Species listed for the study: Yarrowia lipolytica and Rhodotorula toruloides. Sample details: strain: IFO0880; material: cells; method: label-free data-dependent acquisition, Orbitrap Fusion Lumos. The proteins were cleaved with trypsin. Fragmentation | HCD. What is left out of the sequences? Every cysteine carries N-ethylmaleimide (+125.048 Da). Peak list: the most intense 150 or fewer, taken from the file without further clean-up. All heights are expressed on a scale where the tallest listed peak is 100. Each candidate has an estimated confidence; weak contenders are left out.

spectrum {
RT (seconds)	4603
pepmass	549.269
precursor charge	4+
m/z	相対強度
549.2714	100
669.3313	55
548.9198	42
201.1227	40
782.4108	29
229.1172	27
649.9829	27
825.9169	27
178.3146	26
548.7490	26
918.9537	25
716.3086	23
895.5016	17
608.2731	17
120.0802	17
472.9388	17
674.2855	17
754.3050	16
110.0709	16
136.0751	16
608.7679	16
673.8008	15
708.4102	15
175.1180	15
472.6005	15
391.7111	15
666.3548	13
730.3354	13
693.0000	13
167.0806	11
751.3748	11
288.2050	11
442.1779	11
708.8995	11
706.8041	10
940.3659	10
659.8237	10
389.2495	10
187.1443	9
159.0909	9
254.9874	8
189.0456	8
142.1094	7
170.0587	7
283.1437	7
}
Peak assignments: 110.0709 is H immonium, 120.0802 is F immonium, 159.0909 is W immonium, 175.1180 is y1, 201.1227 is a2, 229.1172 is b2, 391.7111 is y6²⁺, 549.2714 is precursor⁴⁺, 666.3548 is y11²⁺, 669.3313 is y5, 782.4108 is y6, 825.9169 is y14²⁺, 895.5016 is y7, 918.9537 is y15²⁺
Proposed sequence: VEEWDGFHDAILIDELHR - 0.90
Bonds covered: 8 of 17
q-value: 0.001